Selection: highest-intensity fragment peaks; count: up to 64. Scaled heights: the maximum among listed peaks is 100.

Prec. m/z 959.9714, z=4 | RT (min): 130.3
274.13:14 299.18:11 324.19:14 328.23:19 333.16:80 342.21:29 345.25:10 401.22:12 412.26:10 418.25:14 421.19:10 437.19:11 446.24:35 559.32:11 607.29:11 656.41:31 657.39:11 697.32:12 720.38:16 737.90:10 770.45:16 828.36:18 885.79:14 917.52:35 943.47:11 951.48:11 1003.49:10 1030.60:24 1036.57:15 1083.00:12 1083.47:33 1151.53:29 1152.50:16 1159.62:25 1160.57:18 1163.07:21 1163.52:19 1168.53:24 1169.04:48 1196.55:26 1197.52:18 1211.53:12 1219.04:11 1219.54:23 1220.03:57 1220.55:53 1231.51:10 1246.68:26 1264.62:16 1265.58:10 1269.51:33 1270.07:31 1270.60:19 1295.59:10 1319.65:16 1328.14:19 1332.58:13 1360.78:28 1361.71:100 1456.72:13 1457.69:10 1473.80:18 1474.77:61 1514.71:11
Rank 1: LAQEPC(+57.02)YHEIITPEQFQLC(+57.02)ALVINDEC(+57.02)YQVR - toss-up, 60%
Ions assigned: 1083.47 [y(8)+]; 1196.55 [y(9)+]; 1295.59 [y(10)+]

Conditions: The biological source of the sample is Homo sapiens. Cleaved with trypsin. Precursors were fragmented using HCD; instrument: Q Exactive.